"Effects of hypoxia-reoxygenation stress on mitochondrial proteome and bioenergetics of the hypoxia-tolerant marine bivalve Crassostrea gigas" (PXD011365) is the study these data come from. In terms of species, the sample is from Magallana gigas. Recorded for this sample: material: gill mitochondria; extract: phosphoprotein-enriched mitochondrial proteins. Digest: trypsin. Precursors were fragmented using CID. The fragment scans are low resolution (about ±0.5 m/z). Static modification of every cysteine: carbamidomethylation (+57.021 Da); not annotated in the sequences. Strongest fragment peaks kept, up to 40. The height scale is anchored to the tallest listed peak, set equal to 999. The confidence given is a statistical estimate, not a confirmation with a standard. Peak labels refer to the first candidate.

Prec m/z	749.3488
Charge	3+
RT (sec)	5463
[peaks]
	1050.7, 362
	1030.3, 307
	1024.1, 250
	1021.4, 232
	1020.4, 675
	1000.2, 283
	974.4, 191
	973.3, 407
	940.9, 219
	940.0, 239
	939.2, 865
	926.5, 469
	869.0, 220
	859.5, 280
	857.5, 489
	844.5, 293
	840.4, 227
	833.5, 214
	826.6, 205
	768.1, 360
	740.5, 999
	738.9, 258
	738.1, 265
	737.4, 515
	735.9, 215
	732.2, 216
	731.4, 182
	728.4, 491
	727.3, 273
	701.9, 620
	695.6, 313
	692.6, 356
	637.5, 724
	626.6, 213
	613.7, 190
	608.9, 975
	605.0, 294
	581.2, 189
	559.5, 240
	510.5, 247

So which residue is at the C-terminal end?
Lysine, K.

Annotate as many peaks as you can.
581.2 y5, 728.4 y6, 857.5 y7, 1020.4 y8, 608.9 y10++, 637.5 y11++, 701.9 y12++, 844.5 b7, 613.7 b11++, 695.6 b12++, 833.5 b14++, 869.0 b15++, 926.5 b16++, 1000.2 b17++, 1050.7 b18++, 840.4 y7-NH3, 727.3 b6-H2O, 605.0 b11-H2O++, 1021.4 y8 isotope

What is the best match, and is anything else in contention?
EHTIYTVEGPVYEM(ox)ADFTK, probability 99%